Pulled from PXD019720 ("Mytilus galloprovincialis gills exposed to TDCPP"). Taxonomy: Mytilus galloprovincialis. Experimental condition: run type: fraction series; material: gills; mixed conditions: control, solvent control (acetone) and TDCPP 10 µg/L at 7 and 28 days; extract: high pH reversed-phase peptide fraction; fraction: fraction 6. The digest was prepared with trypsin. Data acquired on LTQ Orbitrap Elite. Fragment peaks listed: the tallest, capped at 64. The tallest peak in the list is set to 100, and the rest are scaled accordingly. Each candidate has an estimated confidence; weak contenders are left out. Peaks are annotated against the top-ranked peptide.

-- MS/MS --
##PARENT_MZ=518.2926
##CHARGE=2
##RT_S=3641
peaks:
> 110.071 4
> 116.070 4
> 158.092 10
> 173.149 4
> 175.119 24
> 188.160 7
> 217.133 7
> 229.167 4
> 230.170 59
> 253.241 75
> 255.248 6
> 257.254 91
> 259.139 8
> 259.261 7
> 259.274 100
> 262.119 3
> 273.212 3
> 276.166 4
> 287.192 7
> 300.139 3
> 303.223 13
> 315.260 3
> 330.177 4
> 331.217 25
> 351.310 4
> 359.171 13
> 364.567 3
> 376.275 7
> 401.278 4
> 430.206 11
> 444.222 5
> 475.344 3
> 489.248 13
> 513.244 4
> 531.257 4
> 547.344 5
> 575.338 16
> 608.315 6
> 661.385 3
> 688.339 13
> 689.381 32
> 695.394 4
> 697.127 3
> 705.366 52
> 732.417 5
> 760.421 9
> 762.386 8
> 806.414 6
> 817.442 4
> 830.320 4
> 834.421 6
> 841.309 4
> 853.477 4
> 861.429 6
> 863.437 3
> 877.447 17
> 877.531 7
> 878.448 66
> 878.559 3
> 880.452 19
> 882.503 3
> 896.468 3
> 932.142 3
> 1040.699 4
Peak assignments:
175.119	y1 +R
276.166	y2 +T
608.315	y5 +FNA
705.366	y6 +P
331.217	b1 +[TMT6plex]-T
575.338	b3 +PF
689.381	b4 +N
760.421	b5 +A
158.092	y1-17
259.139	y2-17
330.177	y3-17
444.222	y4-17
688.339	y6-17
303.223	a1
547.344	a3
661.385	a4
359.171	int. PFN
430.206	int. PFNA
531.257	int. PFNAT
230.170	tag ion
Peptide: [TMT6plex]-TPFNATR (99%)
Modifications: a TMT 6/10/11-plex tag on the N-terminus | Formula: C43[13C]4H75N12[15N]O13 | Mass error: -0.5 ppm | Explained intensity: 36% | Bonds covered: 6 of 6 | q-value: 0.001 | From protein: protein-tyrosine-phosphatase (MGAL_10B073962, A0A8B6CWI5) | Order not fixed by the main ion series: none